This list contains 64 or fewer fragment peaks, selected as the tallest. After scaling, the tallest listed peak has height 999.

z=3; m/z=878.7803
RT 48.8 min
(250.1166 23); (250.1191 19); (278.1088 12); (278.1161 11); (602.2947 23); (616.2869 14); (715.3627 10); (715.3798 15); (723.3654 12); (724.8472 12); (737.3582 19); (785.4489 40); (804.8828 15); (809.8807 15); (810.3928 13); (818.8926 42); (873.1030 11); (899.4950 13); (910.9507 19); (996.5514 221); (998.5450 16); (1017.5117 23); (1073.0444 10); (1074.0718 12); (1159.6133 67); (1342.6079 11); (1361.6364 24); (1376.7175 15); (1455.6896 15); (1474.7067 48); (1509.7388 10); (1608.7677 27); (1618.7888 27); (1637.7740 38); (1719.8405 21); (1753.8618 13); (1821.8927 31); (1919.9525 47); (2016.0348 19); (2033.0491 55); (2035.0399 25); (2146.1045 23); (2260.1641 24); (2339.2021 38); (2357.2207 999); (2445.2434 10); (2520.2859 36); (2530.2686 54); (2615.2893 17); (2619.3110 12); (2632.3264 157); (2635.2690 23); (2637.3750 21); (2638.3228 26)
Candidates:
- NYPNLLVTTGLHDSQVQYFEPAK: 90%
Modifications: none; Monoisotopic mass: 2633.3126 Da; Matched intensity: 55%; Cleavages seen: 10 of 22; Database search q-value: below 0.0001; Measured neutral mass: 2633.319 Da; Order not fixed by the main ion series: G10-L11, H12-K23
Matched peaks:
y(12)^2	724.8472
y(14)	1618.7888
y(15)	1719.8405
y(16)^2	910.9507
y(17)	1919.9525
y(18)	2033.0491
y(19)	2146.1045
y(20)	2260.1641
y(21)	2357.2207
y(22)	2520.2859
b(2)	278.1161
b(5)	602.2947
b(6)	715.3798
y(6)-NH3	737.3582
y(21)-H2O	2339.2021
a(2)	250.1191
precursor-NH3^3	873.1030

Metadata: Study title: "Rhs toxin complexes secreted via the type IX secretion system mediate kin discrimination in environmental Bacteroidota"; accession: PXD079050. The sample was sourced from Chryseobacterium nematophagum. Sample conditions: material: culture supernatant (secreted proteins); genotype: wild type; time: overnight culture; extract: TCA precipitation. Digestion of the proteins employed trypsin. Acquired on timsTOF HT.